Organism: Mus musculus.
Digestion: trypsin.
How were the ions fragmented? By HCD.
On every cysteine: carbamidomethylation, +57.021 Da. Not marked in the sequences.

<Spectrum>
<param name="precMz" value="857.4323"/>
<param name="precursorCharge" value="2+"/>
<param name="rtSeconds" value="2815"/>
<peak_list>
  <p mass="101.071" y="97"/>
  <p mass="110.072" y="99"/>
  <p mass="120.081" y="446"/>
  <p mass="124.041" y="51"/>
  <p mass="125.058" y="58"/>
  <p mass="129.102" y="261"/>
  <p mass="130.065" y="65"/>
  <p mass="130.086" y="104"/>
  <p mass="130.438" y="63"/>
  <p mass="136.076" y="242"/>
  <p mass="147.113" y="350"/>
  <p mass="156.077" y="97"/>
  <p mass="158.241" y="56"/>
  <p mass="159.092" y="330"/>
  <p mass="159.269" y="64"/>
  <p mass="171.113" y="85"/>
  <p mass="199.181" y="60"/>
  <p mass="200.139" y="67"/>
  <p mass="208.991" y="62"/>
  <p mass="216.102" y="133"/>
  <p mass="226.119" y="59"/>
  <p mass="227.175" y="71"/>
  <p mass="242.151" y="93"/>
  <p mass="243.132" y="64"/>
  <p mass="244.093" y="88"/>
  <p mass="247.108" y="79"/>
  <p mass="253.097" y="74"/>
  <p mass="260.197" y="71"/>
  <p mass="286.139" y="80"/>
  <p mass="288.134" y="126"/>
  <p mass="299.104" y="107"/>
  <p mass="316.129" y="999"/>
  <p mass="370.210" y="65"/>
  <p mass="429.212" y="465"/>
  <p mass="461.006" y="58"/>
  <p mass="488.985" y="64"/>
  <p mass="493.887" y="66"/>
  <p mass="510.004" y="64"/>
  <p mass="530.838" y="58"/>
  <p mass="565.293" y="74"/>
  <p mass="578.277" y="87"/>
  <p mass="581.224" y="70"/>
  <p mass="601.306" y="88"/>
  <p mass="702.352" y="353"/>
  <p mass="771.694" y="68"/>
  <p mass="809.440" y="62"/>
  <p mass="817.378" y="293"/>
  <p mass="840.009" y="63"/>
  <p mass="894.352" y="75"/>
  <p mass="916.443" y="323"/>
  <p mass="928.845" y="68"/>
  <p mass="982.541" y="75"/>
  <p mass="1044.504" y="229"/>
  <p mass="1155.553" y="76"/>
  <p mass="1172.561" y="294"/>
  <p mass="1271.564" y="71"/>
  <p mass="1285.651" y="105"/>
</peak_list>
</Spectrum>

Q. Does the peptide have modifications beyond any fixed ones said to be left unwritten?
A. No, none to report.

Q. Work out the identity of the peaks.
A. y1 +H (156.077), y5 (601.306), y6 +T (702.352), y7 +D (817.378), y8 +V (916.443), y9 +Q (1044.504), y10 +Q (1172.561), y11 +L (1285.651), b2 +WE (316.129), b3 +L (429.212), y10-NH3 2+ (578.277), a2 (288.134), LL-CO internal (199.181), LL internal (227.175), LQ internal (242.151), EL internal (243.132), LQQ internal (370.210), Imm-Q (101.071), Imm-H (110.072), Imm-W (159.092)

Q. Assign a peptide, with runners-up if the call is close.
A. WELLQQVDTSTRTH
Probability correct: 0.99

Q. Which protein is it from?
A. Keratin, type II cytoskeletal 1 (KRT1, P04264, Homo sapiens), residues 212 to 225.

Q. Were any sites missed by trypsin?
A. Missed cleavage count: 1; located after R12.

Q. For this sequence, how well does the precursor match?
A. By calculation the m/z is 857.4314, which means an error of +1.1 ppm.

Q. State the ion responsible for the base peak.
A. Identity of m/z 316.129: b2 - the first 2 residues (WE), charge 1+.